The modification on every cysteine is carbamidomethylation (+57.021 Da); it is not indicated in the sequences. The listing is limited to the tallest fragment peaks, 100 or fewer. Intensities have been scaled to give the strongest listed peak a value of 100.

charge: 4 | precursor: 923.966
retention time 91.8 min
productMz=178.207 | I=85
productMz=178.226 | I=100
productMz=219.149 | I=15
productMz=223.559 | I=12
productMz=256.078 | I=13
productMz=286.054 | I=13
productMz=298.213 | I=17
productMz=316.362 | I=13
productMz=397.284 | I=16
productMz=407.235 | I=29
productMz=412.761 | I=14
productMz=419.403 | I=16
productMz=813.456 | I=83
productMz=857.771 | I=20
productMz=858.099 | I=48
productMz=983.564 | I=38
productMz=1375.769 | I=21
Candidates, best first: {"AILVVFANKQDMEQAMTSSEMANSLGLPALK[+114.0429]DR": "60%"}
Observed mass: 3691.835 Da
Assigned peaks: 298.213 b3, 397.284 b4, 407.235 y6²⁺, 813.456 y6, 983.564 y8

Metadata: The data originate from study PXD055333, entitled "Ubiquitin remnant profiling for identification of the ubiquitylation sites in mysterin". The sample comes from Homo sapiens. The study maps ubiquitylation sites in the ubiquitin ligase mysterin by ubiquitin remnant (K-ε-GG) profiling. HEK293T cells transiently expressed FLAG-tagged wild-type mysterin or its RING finger, RZ finger, ATPase, or combined mutants, or an empty mock control, each in duplicate. Sample details: strain: HEK293T; material: cells; genotype: mysterin RING finger and RZ finger mutant (H4014N/H4509A) overexpression; extract: K-ε-GG ubiquitin remnant peptide enrichment. Digestion of the proteins employed trypsin. Precursors were fragmented using HCD; instrument: Orbitrap Fusion Lumos.